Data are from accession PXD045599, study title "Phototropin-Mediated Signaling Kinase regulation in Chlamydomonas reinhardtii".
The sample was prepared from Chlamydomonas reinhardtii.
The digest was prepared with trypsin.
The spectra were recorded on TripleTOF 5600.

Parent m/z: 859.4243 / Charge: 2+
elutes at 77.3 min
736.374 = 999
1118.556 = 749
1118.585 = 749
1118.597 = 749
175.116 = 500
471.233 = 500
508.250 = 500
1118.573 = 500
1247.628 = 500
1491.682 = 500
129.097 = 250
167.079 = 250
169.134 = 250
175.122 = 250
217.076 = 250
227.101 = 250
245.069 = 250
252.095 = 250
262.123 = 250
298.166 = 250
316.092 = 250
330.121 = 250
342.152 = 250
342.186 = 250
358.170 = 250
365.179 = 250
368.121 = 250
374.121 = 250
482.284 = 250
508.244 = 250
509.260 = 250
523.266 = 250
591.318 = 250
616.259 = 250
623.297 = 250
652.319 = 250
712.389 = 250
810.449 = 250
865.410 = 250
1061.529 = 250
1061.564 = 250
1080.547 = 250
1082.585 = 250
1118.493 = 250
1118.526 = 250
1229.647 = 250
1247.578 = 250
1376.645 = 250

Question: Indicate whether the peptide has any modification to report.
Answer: None.

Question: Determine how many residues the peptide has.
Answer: Number of residues: 15.

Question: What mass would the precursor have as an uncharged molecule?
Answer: The calculation (m/z − 1.00728) × 2 returns 1716.834 Da.

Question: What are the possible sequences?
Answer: LLDEEGPVELDEFGR
P(correct): 0.99

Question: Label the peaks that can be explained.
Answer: 175.122 -> y1, 508.250 -> y4, 736.374 -> y6, 865.410 -> y7, 1061.529 -> y9, 1118.556 -> y10, 1247.578 -> y11, 1376.645 -> y12, 1491.682 -> y13, 374.121 -> internal DEE

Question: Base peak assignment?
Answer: The ion y6 accounts for m/z 736.374: the last 6 residues (LDEFGR), charge 1+.

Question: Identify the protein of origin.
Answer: GCF C-terminal domain-containing protein (CHLRE_06g269350v5, A0A2K3DN72), residues 625 to 639.

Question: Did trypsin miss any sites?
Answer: Zero.